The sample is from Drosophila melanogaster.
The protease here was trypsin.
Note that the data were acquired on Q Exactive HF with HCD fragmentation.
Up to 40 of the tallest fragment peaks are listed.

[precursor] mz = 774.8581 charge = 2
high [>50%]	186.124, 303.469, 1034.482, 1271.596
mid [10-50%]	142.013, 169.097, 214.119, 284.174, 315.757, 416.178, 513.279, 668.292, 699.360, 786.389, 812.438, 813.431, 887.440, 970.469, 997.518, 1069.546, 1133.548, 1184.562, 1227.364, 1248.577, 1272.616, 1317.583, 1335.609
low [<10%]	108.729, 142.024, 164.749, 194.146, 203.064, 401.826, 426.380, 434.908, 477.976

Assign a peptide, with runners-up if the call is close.
NVSDVM(ox)TSWTQHK
Match confidence: very high

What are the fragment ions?
* 186.124 = a2
* 214.119 = b2
* 284.174 = y2
* 416.178 = b4
* 513.279 = y4
* 668.292 = y11^2
* 699.360 = y5
* 786.389 = y6
* 887.440 = y7
* 1034.482 = y8
* 1069.546 = y9-CH4SO
* 1133.548 = y9
* 1248.577 = y10
* 1317.583 = y11-H2O
* 1335.609 = y11

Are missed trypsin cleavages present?
No, none.